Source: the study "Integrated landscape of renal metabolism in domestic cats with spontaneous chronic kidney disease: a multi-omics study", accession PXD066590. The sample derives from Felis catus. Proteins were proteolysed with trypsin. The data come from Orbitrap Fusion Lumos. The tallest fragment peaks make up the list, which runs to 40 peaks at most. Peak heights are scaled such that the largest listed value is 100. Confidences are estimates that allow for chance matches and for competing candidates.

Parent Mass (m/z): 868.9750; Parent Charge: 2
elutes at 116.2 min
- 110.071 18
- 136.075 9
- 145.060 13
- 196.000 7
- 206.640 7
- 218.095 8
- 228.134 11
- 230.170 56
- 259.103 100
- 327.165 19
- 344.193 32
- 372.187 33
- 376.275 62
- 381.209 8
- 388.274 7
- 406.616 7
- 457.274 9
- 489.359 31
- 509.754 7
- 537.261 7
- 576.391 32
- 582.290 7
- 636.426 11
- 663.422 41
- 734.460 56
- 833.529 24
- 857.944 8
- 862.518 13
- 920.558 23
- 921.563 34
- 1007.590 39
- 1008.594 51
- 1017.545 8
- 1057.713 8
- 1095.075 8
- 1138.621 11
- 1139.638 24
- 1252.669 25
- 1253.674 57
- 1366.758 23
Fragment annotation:
376.275 y1+
489.359 y2+
576.391 y3+
663.422 y4+
734.460 y5+
833.529 y6+
920.558 y7+
1007.590 y8+
1138.621 y9+
1252.669 y10+
145.060 b2+
259.103 b3+
372.187 b4+
582.290 b6-NH3+
344.193 a4+
228.134 internal-NI
230.170 whole tag
Best candidate: SGNIINMSSVASSLK(+229.16)
Confidence in the match: 0.99
Calculated monoisotopic mass: 1735.9341 Da; Share of listed intensity explained: 63%; Cleavages seen: 13 of 14; Protein's organism: Felis catus; Observed mass: 1735.935 Da; Order taken from the database: S1-G2